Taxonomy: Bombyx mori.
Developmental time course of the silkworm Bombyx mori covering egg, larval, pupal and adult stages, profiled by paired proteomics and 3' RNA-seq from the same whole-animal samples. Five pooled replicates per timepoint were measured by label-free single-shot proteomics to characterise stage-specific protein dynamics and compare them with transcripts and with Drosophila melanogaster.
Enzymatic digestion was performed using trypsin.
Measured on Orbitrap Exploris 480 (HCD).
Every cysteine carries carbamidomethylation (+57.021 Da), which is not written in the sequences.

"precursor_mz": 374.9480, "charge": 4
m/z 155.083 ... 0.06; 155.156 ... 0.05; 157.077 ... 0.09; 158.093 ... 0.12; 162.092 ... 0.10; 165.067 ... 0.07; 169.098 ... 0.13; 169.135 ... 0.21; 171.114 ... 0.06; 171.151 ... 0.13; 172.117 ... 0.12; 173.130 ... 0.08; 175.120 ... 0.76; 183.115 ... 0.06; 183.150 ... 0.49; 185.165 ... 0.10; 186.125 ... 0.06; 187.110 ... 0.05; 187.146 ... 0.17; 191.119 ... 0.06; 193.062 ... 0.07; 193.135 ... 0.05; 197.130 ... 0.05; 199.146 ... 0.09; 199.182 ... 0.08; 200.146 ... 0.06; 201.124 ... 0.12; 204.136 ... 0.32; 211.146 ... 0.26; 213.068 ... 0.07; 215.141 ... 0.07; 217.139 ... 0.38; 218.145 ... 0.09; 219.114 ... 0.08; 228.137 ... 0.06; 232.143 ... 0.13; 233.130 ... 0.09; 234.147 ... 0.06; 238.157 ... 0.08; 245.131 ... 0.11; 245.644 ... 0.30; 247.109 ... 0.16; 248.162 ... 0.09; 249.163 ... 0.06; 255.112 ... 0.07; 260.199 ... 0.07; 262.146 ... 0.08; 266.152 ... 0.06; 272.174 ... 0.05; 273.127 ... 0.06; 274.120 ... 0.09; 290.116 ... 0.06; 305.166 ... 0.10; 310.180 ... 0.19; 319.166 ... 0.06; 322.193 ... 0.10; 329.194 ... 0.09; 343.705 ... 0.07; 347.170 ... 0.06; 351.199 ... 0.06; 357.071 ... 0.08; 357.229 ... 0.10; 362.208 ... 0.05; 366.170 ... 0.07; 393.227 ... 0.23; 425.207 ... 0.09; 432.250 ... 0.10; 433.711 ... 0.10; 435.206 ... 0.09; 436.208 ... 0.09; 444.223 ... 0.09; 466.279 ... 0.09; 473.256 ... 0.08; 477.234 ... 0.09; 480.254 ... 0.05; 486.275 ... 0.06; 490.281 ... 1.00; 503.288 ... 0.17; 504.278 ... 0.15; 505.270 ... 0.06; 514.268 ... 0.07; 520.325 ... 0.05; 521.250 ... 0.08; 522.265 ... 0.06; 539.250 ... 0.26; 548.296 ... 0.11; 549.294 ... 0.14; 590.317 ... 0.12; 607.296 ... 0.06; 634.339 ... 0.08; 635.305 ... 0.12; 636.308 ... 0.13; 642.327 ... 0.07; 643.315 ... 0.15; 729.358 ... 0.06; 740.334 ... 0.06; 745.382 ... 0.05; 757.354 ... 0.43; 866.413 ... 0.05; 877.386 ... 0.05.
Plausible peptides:
1. IDRELENHPAFR (fairly high, 90%)
Formula: C65H101N21O20 | Error: +6.5 ppm | Intensity explained: 25% | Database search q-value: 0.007 | From protein: Glutathione S-transferase 4 (692997, Q2I0J4) | Residues: 188-199 | Species: Bombyx mori | Precursor neutral mass: 1495.763 Da | Residues the ladder does not order: I1-E4, L5-H8
Fragment matches:
y1 175.120
y2 322.193
y3 393.227
y4 490.281
y4++ 245.644
b4 514.268
y1-NH3 158.093
y2-NH3 305.166
y4-NH3 473.256
a2 201.124
a3 357.229